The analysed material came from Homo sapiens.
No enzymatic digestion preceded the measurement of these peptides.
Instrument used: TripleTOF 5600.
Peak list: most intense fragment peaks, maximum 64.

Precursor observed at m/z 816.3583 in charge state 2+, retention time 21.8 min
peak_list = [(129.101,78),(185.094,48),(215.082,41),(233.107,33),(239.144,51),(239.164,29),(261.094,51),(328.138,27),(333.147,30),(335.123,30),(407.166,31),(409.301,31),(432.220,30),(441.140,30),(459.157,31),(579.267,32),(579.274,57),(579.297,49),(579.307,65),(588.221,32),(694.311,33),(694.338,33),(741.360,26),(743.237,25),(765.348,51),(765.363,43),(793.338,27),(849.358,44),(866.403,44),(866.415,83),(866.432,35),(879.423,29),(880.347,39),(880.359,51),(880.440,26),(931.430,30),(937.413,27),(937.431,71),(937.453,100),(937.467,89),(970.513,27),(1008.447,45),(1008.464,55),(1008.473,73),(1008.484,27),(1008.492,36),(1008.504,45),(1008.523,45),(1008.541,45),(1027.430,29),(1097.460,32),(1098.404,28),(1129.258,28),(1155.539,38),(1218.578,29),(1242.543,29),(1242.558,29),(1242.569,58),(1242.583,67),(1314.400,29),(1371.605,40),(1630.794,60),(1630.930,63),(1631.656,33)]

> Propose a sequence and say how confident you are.
EMESFAATADFREQ (0.99)

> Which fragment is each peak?
b2+	261.094
y3+	432.220
b4-H2O+	459.157
y4+	579.297
y5+	694.311
y6+	765.348
b8-H2O+	849.358
y7+	866.403
y8+	937.431
y9+	1008.473
y10+	1155.539
y11+	1242.569
y12+	1371.605

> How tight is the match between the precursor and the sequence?
Against the calculated m/z of 816.3539, the error is +5.3 ppm.

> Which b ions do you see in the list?
b2.